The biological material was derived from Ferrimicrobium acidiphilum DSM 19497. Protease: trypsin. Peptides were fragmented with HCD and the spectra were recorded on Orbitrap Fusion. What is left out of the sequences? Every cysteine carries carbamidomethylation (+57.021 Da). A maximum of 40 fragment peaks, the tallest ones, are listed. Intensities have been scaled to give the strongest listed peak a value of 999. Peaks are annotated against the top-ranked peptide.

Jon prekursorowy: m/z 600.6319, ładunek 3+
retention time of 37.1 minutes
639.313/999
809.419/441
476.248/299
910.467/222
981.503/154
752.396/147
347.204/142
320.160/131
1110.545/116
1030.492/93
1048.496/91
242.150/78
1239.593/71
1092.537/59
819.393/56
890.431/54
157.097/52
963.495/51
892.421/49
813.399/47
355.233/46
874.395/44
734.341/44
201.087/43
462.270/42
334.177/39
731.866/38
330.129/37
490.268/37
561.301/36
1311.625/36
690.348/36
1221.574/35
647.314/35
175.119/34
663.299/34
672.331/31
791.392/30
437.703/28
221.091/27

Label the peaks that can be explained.
m/z 639.313: y5
m/z 809.419: y7
m/z 476.248: y4
m/z 910.467: y8
m/z 981.503: y9
m/z 752.396: y6
m/z 347.204: y3
m/z 320.160: b3
m/z 1110.545: y10
m/z 1030.492: b11-H2O
m/z 1048.496: b11
m/z 242.150: internal GLA
m/z 1239.593: y11
m/z 1092.537: y10-H2O
m/z 819.393: b8
m/z 890.431: b9
m/z 157.097: b2
m/z 963.495: y9-H2O
m/z 813.399: y15-H2O^2+
m/z 201.087: internal AE
m/z 462.270: a5
m/z 334.177: internal YGL
m/z 731.866: y14-H2O^2+
m/z 330.129: internal AEE
m/z 490.268: b5
m/z 561.301: b6
m/z 690.348: b7
m/z 1221.574: y11-H2O
m/z 175.119: y1
m/z 672.331: b7-H2O
m/z 791.392: a8
m/z 221.091: internal YG

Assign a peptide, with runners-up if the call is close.
GVYGLAEEATGIYETAR - firm